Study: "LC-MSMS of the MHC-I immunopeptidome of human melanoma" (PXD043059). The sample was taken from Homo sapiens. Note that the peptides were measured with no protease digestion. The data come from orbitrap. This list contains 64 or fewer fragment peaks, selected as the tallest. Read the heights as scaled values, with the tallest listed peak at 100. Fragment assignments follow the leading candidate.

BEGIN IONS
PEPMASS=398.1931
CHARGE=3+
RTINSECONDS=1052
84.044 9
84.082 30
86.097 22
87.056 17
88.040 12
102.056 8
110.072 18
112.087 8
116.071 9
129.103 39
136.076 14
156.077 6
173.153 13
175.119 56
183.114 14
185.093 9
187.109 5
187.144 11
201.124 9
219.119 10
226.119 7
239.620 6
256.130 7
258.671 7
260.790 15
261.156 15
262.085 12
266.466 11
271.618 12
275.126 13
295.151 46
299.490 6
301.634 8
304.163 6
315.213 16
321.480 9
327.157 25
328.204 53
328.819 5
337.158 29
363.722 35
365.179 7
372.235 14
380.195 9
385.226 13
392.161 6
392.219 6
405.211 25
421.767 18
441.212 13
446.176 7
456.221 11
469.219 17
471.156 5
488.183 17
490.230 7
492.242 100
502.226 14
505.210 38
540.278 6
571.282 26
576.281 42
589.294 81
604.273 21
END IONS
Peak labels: 84.044 (Imm-E-H2O); 84.082 (Imm-K-NH3); 87.056 (a_1); 88.040 (Imm-D); 102.056 (Imm-E); 112.087 (Imm-R-NH3); 175.119 (y_1); 262.085 (b_2); 295.151 (y_5++); 304.163 (y_2); 405.211 (y_3); 441.212 (b_4-CH4SO); 488.183 (b_4-NH3); 492.242 (y_4); 505.210 (b_4); 540.278 (b_5-CH4SO); 571.282 (y_5-H2O); 576.281 (a_5); 589.294 (y_5); 604.273 (b_5)
Interpretation: NM[Oxidation]KDVPSTER, probability 0.99
Formula: C47H81N15O19S
Calculated monoisotopic mass: 1191.5554 Da
Precursor mass error: +1.7 ppm
Share of listed intensity explained: 49%
Species: Homo sapiens
Neutral mass: 1191.557 Da